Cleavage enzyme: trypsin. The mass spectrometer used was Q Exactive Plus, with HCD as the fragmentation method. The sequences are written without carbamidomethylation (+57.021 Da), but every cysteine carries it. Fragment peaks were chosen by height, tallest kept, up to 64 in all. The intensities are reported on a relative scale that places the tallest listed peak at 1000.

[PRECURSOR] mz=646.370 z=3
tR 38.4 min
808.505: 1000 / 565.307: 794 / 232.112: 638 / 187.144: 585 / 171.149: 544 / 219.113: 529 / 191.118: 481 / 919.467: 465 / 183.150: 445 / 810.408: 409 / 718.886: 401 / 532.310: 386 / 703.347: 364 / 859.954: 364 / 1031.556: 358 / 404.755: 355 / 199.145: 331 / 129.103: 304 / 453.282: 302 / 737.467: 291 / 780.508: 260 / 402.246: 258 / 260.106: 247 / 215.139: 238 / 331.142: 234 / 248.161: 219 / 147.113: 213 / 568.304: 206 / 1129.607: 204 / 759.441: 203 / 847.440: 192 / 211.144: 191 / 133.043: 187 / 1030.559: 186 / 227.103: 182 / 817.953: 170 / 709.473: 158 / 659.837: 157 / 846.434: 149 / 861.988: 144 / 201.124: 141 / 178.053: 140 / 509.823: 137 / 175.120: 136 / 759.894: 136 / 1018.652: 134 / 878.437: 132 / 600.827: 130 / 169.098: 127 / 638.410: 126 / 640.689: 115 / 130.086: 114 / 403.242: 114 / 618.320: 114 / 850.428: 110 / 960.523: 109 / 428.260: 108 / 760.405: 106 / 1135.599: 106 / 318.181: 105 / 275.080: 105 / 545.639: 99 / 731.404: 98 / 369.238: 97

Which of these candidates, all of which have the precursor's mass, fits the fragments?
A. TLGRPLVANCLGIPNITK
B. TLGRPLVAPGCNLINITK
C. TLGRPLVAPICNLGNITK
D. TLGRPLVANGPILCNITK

TLGRPLVAPICNLGNITK, choice C.

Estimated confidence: 99%
Explained peaks:
- y1+, 147.113
- y2+, 248.161
- y5+, 532.310
- y7+, 759.441
- y8+, 919.467
- y10+, 1129.607
- y10++, 565.307
- y11++, 600.827
- y16++, 861.988
- b2+, 215.139
- b4+, 428.260
- b7+, 737.467
- b7++, 369.238
- b8+, 808.505
- b8++, 404.755
- b9++, 453.282
- b10+, 1018.652
- b10++, 509.823
- y1-H2O+, 129.103
- y1-NH3+, 130.086
- a2+, 187.144
- a7+, 709.473
- a8+, 780.508
- C(cam) immonium, 133.043
Looks chimeric with: CVALDITDGLGR (2+), giving y1+ 175.120, b2+ 260.106, b3+ 331.142, y4+ 402.246, y6+ 618.320, y7+ 731.404, y8+ 846.434, y10+ 1030.559